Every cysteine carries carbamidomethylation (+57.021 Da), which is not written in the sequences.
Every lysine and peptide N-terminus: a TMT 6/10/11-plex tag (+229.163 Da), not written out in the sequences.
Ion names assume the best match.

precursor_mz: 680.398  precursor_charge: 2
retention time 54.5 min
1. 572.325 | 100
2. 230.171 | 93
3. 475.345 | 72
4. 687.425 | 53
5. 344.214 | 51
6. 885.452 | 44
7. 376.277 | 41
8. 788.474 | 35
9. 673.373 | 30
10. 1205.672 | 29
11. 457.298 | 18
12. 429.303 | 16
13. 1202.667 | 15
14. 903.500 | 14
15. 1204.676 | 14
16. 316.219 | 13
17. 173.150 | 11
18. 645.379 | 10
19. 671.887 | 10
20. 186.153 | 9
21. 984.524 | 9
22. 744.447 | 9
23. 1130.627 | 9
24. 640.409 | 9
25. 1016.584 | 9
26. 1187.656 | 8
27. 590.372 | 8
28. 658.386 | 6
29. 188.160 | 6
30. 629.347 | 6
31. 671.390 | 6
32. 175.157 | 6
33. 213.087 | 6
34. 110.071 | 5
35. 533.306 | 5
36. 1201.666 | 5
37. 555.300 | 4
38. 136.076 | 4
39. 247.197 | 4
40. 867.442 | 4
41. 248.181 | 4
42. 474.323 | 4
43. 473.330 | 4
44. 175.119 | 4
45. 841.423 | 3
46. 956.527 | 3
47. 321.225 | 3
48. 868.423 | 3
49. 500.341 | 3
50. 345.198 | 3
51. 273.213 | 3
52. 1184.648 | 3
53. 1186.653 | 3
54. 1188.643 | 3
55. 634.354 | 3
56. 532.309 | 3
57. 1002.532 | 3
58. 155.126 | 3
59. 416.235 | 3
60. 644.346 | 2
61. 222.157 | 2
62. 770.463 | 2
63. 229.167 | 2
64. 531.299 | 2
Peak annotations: 376.277 y1 +K; 475.345 y2 +V; 590.372 y3 +D; 687.425 y4 +P; 788.474 y5 +T; 903.500 y6 +D; 1016.584 y7 +L; 344.214 b1 +N; 457.298 b2 +L; 572.325 b3 +D; 673.373 b4 +T; 885.452 b6 +PD; 984.524 b7 +V; 770.463 y5-H2O; 555.300 b3-NH3; 867.442 b6-H2O; 868.423 b6-NH3; 316.219 a1; 429.303 a2; 645.379 a4; 956.527 a7; 671.390 parent-H2O 2+; 671.887 parent-NH3 2+; 213.087 int PD; 230.171 whole tag
Best hit: NLDTPDVK (0.99)
PTMs: only the fixed ones; Share of listed intensity explained: 75%; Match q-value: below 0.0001; Source protein: 3'-5' exonuclease (WRNexo, E1JIP3); Protein positions: 72-79; Species: Drosophila melanogaster; Measured neutral mass: 1358.781 Da; Stretches of unproven order: none

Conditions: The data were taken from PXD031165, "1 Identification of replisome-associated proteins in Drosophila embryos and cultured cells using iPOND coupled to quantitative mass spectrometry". The sample analysed here came from Drosophila melanogaster. Sample conditions: extract: iPOND streptavidin pull-down of EdU-labelled nascent chromatin; multiplexed conditions: EdU pulse and thymidine chase replicates. The sample was digested using trypsin. Tandem mass spectra were obtained by HCD.